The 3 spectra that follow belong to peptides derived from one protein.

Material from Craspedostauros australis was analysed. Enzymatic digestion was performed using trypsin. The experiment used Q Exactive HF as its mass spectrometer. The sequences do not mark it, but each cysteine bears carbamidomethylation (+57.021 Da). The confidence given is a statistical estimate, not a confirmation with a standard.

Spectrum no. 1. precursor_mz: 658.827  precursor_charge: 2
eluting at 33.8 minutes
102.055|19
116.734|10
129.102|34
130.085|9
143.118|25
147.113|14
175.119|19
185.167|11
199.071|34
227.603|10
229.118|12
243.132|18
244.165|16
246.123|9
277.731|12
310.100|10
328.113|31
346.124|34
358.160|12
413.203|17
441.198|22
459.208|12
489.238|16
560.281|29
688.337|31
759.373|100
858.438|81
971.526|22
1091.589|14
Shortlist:
#1 ESEIVAQAGQER (0.99)
Ion assignments: y7 (759.373) | y8 (858.438) | b2-H2O (199.071) | b3 (346.124) | y6 (688.337) | b3-H2O (328.113) | y5 (560.281) | b4-H2O (441.198) | y9 (971.526) | y1 (175.119) | a1 (102.055) | internal-EI (243.132) | y4 (489.238) | b4 (459.208)

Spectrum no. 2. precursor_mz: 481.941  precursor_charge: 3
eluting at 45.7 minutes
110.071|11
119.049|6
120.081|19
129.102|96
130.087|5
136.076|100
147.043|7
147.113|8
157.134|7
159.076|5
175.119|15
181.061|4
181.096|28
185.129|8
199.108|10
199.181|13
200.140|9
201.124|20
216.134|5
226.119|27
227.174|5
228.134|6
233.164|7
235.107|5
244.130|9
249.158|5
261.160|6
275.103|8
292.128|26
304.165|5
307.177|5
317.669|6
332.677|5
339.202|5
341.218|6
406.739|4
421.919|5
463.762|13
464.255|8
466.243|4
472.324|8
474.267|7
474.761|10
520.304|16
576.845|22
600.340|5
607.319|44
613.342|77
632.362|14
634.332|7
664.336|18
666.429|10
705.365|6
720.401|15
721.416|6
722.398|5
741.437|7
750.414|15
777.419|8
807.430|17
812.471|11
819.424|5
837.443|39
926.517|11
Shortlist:
#1 YQLLNAKPQNVR (0.99)
Ion assignments: imm. Y (136.076) | y5 (613.342) | b2 (292.128) | y10 2+ (576.845) | y9 2+ (520.304) | y1 (175.119) | y11-NH3 2+ (632.362) | y8 2+ (463.762) | y8 (926.517) | y7 (812.471) | b2-NH3 (275.103) | y6 (741.437) | internal-LLN (341.218) | y5 2+ (307.177) | y7 2+ (406.739)

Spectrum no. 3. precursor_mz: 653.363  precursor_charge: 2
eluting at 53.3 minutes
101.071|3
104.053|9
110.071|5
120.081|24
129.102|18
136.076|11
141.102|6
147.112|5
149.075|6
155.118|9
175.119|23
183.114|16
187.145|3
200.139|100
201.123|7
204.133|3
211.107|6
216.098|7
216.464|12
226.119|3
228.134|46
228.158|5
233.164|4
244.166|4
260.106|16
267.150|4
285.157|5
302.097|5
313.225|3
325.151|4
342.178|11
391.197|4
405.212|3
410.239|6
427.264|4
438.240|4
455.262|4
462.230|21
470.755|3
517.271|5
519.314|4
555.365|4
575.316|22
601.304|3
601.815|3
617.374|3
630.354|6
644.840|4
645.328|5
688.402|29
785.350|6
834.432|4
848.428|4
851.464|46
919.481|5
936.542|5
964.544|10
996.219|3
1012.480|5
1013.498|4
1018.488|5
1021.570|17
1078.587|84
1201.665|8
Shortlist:
#1 NLGGLYIIGTER (0.99)
Ion assignments: a2 (200.139) | y10 (1078.587) | b2 (228.134) | y7 (851.464) | y6 (688.402) | y1 (175.119) | y5 (575.316) | y4 (462.230) | y9 (1021.570) | b4 (342.178) | imm. Y (136.076) | y8 (964.544) | b2-NH3 (211.107) | b3 (285.157) | b5 (455.262) | a5 (427.264) | b4-NH3 (325.151) | y7-NH3 (834.432) | b5-NH3 (438.240) | precursor-NH3 2+ (644.840) | internal-GGLY (391.197) | y3 (405.212) | b6-NH3 (601.304)

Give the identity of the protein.
Protein translocase subunit SecA (CAUS1442_LOCUS10256, A0A7R9ZPN4).

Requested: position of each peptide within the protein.
YQLLNAKPQNVR (451-462), ESEIVAQAGQER (464-475), NLGGLYIIGTER (604-615).

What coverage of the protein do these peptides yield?
The sequence coverage is 36 of 885 residues, equal to 4%.